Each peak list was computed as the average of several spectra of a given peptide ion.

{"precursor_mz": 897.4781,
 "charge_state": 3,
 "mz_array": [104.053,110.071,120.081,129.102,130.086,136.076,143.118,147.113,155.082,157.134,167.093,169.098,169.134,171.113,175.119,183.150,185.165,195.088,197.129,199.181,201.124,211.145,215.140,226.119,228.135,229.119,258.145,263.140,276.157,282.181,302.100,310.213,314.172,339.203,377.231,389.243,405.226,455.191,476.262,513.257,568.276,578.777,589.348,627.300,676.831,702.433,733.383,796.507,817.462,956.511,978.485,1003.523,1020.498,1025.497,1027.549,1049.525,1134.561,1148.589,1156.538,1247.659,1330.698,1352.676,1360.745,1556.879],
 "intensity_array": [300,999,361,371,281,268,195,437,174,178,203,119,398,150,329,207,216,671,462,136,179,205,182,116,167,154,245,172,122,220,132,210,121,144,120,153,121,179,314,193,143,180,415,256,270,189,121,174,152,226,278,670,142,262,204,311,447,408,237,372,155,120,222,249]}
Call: HGPLALIDADMPVIVVAPNNELLEK with a sodium ion in place of a proton (+21.982 Da); the site is not settled
Assignment confidence: very strong
From protein: Glutamine--fructose-6-phosphate aminotransferase [isomerizing] (glmS, P17169)
Residues: 505-529
Species: Escherichia coli
Ion assignments: 104.05 (imm. M); 110.07 (imm. H); 129.10 (y1-H2O); 130.09 (y1-NH3); 143.12 (int. VA-CO); 147.11 (y1); 155.08 (int. GP); 167.09 (a2); 169.10 (int. AP); 169.13 (int. PV-CO); 171.11 (int. VA); 183.15 (int. PL-CO); 195.09 (b2); 197.13 (int. PV); 201.12 (int. ID-CO); 211.15 (int. PL); 229.12 (int. ID); 258.15 (y2-H2O); 276.16 (y2); 282.18 (int. PLA); 310.21 (int. PVI); 339.20 (int. GPLA); 377.23 (a4); 389.24 (y3); 405.23 (b4); 455.19 (int. PNNE); 476.26 (b5); 513.26 (b10²⁺); 568.28 (int. PNNEL); 578.78 (b11²⁺); 589.35 (b6); 627.30 (b12²⁺); 676.83 (b13²⁺); 702.43 (b7); 733.38 (b14²⁺); 817.46 (b8); 956.51 (y8); 1025.50 (b10); 1027.55 (y9); 1156.54 (b11); 1352.68 (b13)

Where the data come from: Derived from Escherichia coli. Fragmentation = HCD.